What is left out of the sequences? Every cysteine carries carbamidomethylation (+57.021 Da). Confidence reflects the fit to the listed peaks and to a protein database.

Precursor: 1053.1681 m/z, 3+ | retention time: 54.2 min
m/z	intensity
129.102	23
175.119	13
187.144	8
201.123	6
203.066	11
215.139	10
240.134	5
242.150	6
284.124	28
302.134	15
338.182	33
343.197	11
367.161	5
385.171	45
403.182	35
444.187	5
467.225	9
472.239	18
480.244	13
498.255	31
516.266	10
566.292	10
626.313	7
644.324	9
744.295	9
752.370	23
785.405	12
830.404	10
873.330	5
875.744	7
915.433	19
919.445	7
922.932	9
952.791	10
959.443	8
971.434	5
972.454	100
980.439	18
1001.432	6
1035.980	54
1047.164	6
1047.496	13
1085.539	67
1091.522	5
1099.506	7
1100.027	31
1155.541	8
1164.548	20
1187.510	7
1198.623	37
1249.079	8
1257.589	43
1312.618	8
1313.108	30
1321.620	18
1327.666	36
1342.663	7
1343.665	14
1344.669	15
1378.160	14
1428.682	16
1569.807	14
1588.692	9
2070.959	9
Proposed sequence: DSVTLQWEKPECDGGKEILGYWVEYR, probability 0.99
PTMs: only the fixed ones
Chemical formula: C142H209N35O45S
Precursor mass error: -1.2 ppm
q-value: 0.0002
Precursor neutral mass: 3156.482 Da
Ions assigned:
| m/z | ion |
|---|---|
| 175.119 | y1 |
| 187.144 | TL-CO internal |
| 201.123 | VT internal |
| 203.066 | b2 |
| 215.139 | TL internal |
| 242.150 | LQ internal |
| 284.124 | b3-H2O |
| 302.134 | b3 |
| 338.182 | y2 |
| 343.197 | TLQ internal |
| 385.171 | b4-H2O |
| 403.182 | b4 |
| 444.187 | QWE internal |
| 467.225 | y3 |
| 498.255 | b5-H2O |
| 516.266 | b5 |
| 566.292 | y4 |
| 626.313 | b6-H2O |
| 644.324 | b6 |
| 752.370 | y5 |
| 785.405 | y13 2+ |
| 830.404 | b7 |
| 915.433 | y6 |
| 922.932 | y15 2+ |
| 952.791 | y23 3+ |
| 959.443 | b8 |
| 971.434 | b17-H2O 2+ |
| 972.454 | y7 |
| 980.439 | b17 2+ |
| 1035.980 | y17 2+ |
| 1047.164 | precursor-H2O 3+ |
| 1047.496 | precursor-NH3 3+ |
| 1085.539 | y8 |
| 1091.522 | y18-NH3 2+ |
| 1100.027 | y18 2+ |
| 1155.541 | y19-H2O 2+ |
| 1164.548 | y19 2+ |
| 1198.623 | y9 |
| 1249.079 | y20-NH3 2+ |
| 1257.589 | y20 2+ |
| 1312.618 | y21-H2O 2+ |
| 1313.108 | y21-NH3 2+ |
| 1321.620 | y21 2+ |
| 1327.666 | y10 |
| 1378.160 | y22 2+ |
| 1428.682 | y23 2+ |
| 1569.807 | y13 |
| 1588.692 | b13 |
| 2070.959 | y17 |

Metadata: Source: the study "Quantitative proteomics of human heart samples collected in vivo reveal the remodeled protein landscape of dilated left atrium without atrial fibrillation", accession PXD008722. Taxon: Homo sapiens. Sample conditions: material: right atrium biopsy; clinical group: mitral valve regurgitation; fraction: 11. The digesting enzyme was trypsin. Spectra were acquired by HCD fragmentation; the instrument was Q Exactive.